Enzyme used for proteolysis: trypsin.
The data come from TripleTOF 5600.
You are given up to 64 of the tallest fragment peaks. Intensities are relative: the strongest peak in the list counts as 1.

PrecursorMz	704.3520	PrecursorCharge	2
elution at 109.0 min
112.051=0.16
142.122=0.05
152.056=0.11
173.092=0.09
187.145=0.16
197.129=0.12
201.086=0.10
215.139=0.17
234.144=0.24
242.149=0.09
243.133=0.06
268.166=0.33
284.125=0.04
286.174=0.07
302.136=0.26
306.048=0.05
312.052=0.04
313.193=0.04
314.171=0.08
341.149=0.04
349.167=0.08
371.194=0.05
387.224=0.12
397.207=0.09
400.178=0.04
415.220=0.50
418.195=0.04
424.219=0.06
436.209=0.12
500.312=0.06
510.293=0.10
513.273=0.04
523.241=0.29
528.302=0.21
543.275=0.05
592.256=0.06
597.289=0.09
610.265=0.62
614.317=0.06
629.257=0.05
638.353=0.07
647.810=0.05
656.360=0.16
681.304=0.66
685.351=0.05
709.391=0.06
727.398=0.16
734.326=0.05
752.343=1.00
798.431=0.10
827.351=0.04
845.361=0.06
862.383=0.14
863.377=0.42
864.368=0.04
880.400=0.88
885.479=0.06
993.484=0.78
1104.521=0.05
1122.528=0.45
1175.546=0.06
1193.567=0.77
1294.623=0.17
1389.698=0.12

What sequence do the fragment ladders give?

Precursor m/z 704.3520, charge 2+, neutral mass 1406.689 Da.

We read the y series from the C-terminus, starting from water plus a proton (19.018):
y2 234.144: +215.126 = possibly K + S
y3 349.167: +115.023 = D
y4 436.209: +87.042 = S
y5 523.241: +87.032 = S
y6 610.265: +87.024 = S
y7 681.304: +71.039 = A
y8 752.343: +71.039 = A
y9 880.400: +128.057 = Q
y10 993.484: +113.084 = L/I
y11 1122.528: +129.044 = E
y12 1193.567: +71.039 = A
y13 1294.623: +101.056 = T
How far from the last y ion to MH+? 113.07 = L/I

b ions, from the N-terminus, starting at a proton (1.007):
b2 215.139: +214.132 = possibly L/I + T
b3 286.174: +71.035 = A
b4 415.220: +129.046 = E
b5 528.302: +113.082 = L/I
b6 656.360: +128.058 = Q
b7 727.398: +71.038 = A
b8 798.431: +71.033 = A
b9 885.479: +87.048 = S

Partial sequence: LTAELQAASSSD<215.126>. Mass does not tell L from I, so L stands for either.

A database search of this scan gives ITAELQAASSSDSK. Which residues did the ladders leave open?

215.126 = SK (calculated 215.127)
Its calculated mass is 1406.689 Da, and the precursor gives 1406.689.

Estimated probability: 99%
Ion assignments: 173.092 -> int TA; 187.145 -> a2; 197.129 -> b2-H2O; 201.086 -> int AE; 215.139 -> b2; 234.144 -> y2; 242.149 -> int LQ; 243.133 -> int EL; 268.166 -> b3-H2O; 284.125 -> int TAE-H2O; 286.174 -> b3; 302.136 -> int TAE; 314.171 -> int AEL; 349.167 -> y3; 371.194 -> int ELQ; 387.224 -> a4; 397.207 -> b4-H2O; 415.220 -> b4; 418.195 -> y4-H2O; 436.209 -> y4; 510.293 -> b5-H2O; 523.241 -> y5; 528.302 -> b5; 592.256 -> y6-H2O; 597.289 -> y12 2+; 610.265 -> y6; 638.353 -> b6-H2O; 647.810 -> y13 2+; 656.360 -> b6; 681.304 -> y7; 709.391 -> b7-H2O; 727.398 -> b7; 734.326 -> y8-H2O; 752.343 -> y8; 798.431 -> b8; 862.383 -> y9-H2O; 863.377 -> y9-NH3; 880.400 -> y9; 885.479 -> b9; 993.484 -> y10; 1104.521 -> y11-H2O; 1122.528 -> y11; 1175.546 -> y12-H2O; 1193.567 -> y12; 1294.623 -> y13